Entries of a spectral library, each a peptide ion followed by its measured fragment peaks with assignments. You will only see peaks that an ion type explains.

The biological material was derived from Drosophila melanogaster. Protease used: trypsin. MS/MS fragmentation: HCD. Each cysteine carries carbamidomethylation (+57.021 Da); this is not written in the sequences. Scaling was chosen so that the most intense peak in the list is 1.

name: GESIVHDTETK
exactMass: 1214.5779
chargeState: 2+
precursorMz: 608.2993
masses: [110.072, 129.103, 130.087, 147.113, 159.077, 173.129, 187.072, 201.124, 248.161, 256.094, 274.104, 359.194, 369.178, 387.189, 415.208, 478.253, 483.185, 593.281, 712.329, 730.340, 811.397, 829.408, 968.433, 1029.526]
heights: [0.57, 0.81, 0.35, 0.52, 0.25, 0.31, 0.65, 0.18, 0.63, 0.30, 0.57, 0.20, 0.35, 0.14, 0.16, 0.25, 0.16, 0.33, 0.17, 0.91, 0.17, 1.00, 0.22, 0.28]
ion: ["imm(H)", "y1-H2O+", "y1-NH3+", "y1+", "a2+", "internal SI-CO", "b2+", "internal SI", "y2+", "b3-H2O+", "b3+", "y3-H2O+", "b4-H2O+", "b4+", "y7++", "y4+", "internal HDTE", "y5+", "y6-H2O+", "y6+", "y7-H2O+", "y7+", "b9+", "y9+"]
Confidence: 99%

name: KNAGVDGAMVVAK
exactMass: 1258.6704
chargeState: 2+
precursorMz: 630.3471
masses: [101.108, 104.054, 129.103, 130.087, 147.114, 201.125, 218.151, 226.120, 317.220, 790.417, 844.403, 943.470, 946.506, 1042.544, 1131.588]
heights: [0.09, 0.09, 1.00, 0.16, 0.32, 0.11, 0.31, 0.12, 0.14, 0.18, 0.19, 0.24, 0.16, 0.13, 0.24]
ion: ["a1+", "imm(M)", "y1-H2O+", "y1-NH3+", "y1+", "y2-NH3+", "y2+", "b2-NH3+", "y3+", "y8+", "b9+", "b10+", "y10+", "b11+", "y12+"]
Confidence: 99%

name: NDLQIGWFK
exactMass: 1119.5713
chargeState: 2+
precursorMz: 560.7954
masses: [120.081, 129.103, 130.087, 147.113, 159.092, 202.083, 230.078, 242.151, 244.109, 294.182, 325.152, 326.136, 343.163, 357.196, 480.263, 537.285, 650.369, 761.399, 778.427, 891.514]
heights: [0.19, 0.23, 0.17, 0.33, 0.20, 0.43, 1.00, 0.20, 0.21, 0.62, 0.12, 0.13, 0.56, 0.14, 0.21, 0.88, 0.72, 0.49, 0.44, 0.45]
ion: ["imm(F)", "y1-H2O+", "y1-NH3+", "y1+", "imm(W)", "a2+", "b2+", "internal LQ", "internal GW", "y2+", "b3-H2O+", "b3-NH3+", "b3+", "internal IGW", "y3+", "y4+", "y5+", "y6-NH3+", "y6+", "y7+"]
Confidence: 99%